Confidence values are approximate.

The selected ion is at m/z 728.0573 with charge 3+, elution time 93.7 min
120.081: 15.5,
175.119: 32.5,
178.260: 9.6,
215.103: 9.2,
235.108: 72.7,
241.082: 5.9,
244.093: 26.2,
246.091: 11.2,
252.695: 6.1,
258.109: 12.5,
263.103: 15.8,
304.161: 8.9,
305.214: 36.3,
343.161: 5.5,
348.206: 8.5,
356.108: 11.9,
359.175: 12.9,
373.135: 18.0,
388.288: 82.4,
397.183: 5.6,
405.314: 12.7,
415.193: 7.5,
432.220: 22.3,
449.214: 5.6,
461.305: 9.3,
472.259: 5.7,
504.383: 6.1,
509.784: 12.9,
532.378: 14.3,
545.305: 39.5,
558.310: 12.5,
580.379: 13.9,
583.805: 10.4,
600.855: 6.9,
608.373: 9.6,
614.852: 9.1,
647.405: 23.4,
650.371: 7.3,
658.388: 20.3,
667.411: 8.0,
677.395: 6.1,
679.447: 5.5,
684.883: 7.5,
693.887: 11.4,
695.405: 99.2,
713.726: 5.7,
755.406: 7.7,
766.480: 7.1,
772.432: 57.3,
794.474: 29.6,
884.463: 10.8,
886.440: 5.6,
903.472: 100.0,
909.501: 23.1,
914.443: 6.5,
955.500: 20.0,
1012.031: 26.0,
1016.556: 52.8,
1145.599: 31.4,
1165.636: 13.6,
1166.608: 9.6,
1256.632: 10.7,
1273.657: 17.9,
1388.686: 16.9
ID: DFK(+304.21)VDQEIMNIIQER
Confidence: 0.99
Could also be: none
Theoretical neutral mass: 2181.1424 Da
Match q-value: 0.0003
From protein: NADH dehydrogenase [ubiquinone] 1 beta subcomplex subunit 10 (Ndufb10, Q9DCS9)
Protein's organism: Mus musculus
Precursor neutral mass: 2181.150 Da
Residues whose order the peaks leave open: D1-F2
Matched peaks: immonium F at 120.081 | y1 at 175.119 | internal-VD at 215.103 | a2 at 235.108 | internal-DQ at 244.093 | internal-MN at 246.091 | internal-QE at 258.109 | b2 at 263.103 | y2 at 304.161 | tag ion at 305.214 | internal-VDQ at 343.161 | b3(2+) at 348.206 | internal-IMN at 359.175 | internal-DQE at 373.135 | y3-17 at 415.193 | y3 at 432.220 | internal-IMNI at 472.259 | internal-K(+304.21)V-28 at 504.383 | internal-K(+304.21)V at 532.378 | y4 at 545.305 | internal-FK(+304.21) at 580.379 | b7(2+) at 583.805 | internal-K(+304.21)VD at 647.405 | y5 at 658.388 | a3 at 667.411 | b3-18 at 677.395 | internal-FK(+304.21)V at 679.447 | b3 at 695.405 | y6-17 at 755.406 | a4 at 766.480 | y6 at 772.432 | b4 at 794.474 | y7-17 at 886.440 | y7 at 903.472 | b5 at 909.501 | y8 at 1016.556 | y9 at 1145.599 | b7 at 1166.608 | y10-17 at 1256.632 | y10 at 1273.657 | y11 at 1388.686

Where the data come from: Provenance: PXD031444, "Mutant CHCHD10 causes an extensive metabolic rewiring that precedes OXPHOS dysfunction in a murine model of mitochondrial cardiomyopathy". The sample derives from Mus musculus. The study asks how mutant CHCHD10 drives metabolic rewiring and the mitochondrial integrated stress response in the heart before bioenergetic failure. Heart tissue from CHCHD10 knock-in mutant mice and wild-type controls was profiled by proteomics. Conditions of this sample: material: heart. Proteins were subjected to digestion with trypsin. MS instrument: Orbitrap Fusion Lumos | fragmentation: HCD.